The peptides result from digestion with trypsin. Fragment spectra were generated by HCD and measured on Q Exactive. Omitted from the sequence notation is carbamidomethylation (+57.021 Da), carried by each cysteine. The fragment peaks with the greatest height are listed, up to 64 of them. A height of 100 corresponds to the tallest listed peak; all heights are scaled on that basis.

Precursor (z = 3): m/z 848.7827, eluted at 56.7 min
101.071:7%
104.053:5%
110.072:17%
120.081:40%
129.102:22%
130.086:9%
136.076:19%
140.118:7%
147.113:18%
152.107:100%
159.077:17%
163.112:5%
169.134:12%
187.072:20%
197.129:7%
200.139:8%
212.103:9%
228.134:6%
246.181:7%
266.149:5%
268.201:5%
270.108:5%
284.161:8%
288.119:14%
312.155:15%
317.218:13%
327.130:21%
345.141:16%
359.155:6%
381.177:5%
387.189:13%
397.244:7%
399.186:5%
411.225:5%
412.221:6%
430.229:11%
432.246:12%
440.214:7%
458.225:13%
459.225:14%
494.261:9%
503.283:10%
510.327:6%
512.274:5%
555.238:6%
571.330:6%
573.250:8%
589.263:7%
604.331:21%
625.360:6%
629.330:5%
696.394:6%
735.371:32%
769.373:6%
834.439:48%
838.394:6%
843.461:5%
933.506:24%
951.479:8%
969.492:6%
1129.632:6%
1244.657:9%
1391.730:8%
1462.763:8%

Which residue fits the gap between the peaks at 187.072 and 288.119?
The match is threonine (T): gap 101.047, residue mass 101.048.

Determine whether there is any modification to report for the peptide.
Yes, list crotonylation on K15.

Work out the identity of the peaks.
m/z 104.05: Imm-M
m/z 120.08: Imm-F
m/z 129.10: y1-18
m/z 130.09: y1-17
m/z 147.11: y1
m/z 159.08: a2
m/z 169.13: PV-28 internal
m/z 187.07: b2
m/z 197.13: PV internal
m/z 246.18: y2
m/z 266.15: PVS-18 internal
m/z 270.11: b3-18
m/z 284.16: PVS internal
m/z 288.12: b3
m/z 312.16: DK[Crotonyl] internal
m/z 317.22: y3
m/z 327.13: b4-18
m/z 345.14: b4
m/z 359.16: TADA internal
m/z 387.19: TGID internal
m/z 397.24: PVSL internal
m/z 399.19: DPVS internal
m/z 411.23: DK[Crotonyl]V internal
m/z 430.23: a5
m/z 432.25: y4
m/z 440.21: b5-18
m/z 458.23: b5
m/z 459.23: FDK[Crotonyl] internal
m/z 503.28: y5
m/z 510.33: PVSLI internal
m/z 555.24: b6-18
m/z 573.25: b6
m/z 604.33: y6
m/z 735.37: y7
m/z 769.37: b8
m/z 834.44: y8
m/z 838.39: b9-18
m/z 933.51: y9
m/z 951.48: b10-18
m/z 969.49: b10
m/z 1129.63: y10
m/z 1244.66: y11
m/z 1391.73: y12
m/z 1462.76: y13

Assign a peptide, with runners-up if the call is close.
DATGIDPVSLIAFDK[Crotonyl]VVMTADAVK
Match confidence: 99%

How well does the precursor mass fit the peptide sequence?
By calculation the m/z is 848.7804, which means an error of +2.7 ppm.